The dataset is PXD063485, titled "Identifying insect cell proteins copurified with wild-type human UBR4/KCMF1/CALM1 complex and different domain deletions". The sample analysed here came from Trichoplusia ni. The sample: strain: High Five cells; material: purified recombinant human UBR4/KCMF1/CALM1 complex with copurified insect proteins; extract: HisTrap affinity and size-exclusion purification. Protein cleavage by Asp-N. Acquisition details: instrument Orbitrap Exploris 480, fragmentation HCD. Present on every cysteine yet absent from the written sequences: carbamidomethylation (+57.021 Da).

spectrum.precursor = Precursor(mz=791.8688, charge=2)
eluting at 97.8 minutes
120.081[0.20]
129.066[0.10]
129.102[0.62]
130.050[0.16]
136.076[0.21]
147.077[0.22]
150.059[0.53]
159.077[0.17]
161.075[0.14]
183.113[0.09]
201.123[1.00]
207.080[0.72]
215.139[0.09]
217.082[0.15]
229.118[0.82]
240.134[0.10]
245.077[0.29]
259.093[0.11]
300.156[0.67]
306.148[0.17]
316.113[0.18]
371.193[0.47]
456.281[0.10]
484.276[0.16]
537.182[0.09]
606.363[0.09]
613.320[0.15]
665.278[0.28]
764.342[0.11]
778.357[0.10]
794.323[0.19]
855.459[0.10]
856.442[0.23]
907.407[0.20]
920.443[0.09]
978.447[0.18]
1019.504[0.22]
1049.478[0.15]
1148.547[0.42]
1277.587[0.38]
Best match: DLAALEKDYEEVGM, 99%
Precursor error: -0.1 ppm; Explained intensity: 62%; Order not fixed by the main ion series: D1-L2, K7-D8
Peak annotations:
136.076 → imm. Y
150.059 → y1
201.123 → a2
207.080 → y2
229.118 → b2
259.093 → internal EE
300.156 → b3
306.148 → y3
371.193 → b4
456.281 → a5
484.276 → b5
537.182 → internal DYEE
613.320 → b6
856.442 → b8
1019.504 → b9
1148.547 → b10
1277.587 → b11